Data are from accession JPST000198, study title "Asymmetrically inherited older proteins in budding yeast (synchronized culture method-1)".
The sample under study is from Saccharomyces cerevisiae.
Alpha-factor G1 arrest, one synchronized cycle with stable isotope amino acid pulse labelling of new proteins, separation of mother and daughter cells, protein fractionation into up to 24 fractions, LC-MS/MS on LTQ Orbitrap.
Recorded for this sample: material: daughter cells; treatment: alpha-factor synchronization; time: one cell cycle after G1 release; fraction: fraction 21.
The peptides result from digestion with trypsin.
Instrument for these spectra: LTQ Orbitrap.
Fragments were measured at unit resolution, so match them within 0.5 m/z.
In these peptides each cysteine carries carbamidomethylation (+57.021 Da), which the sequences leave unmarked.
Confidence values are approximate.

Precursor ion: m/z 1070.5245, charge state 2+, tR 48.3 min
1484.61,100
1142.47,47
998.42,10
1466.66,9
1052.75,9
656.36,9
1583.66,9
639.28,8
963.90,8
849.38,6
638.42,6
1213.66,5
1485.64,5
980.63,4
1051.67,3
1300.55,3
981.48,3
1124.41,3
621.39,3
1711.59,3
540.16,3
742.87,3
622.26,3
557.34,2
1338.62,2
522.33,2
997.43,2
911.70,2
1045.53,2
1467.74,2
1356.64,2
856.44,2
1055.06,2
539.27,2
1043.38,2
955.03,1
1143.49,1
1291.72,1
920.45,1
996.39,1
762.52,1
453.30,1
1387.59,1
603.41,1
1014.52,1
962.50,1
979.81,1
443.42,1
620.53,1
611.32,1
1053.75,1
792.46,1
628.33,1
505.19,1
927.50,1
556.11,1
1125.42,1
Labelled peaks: 1484.61 y15; 1142.47 y11; 998.42 b11; 1466.66 y15-H2O; 656.36 b7; 1583.66 y16; 639.28 b7-NH3; 963.90 y20++; 849.38 y8; 638.42 b7-H2O; 1213.66 y12; 1485.64 y15 isotope; 1300.55 y13; 1124.41 y11-H2O; 1711.59 y18; 540.16 b6-NH3; 742.87 y15++; 557.34 b6; 997.43 b21++; 1045.53 y10; 1467.74 y15-H2O isotope; 1143.49 y11 isotope
Assignment: NVSQGAVPSSAPPVSGGNYSHK, confident
Elemental formula: C91H142N28O32; Error: -0.0 ppm; Matched intensity: 79%; Bond coverage: 10 of 21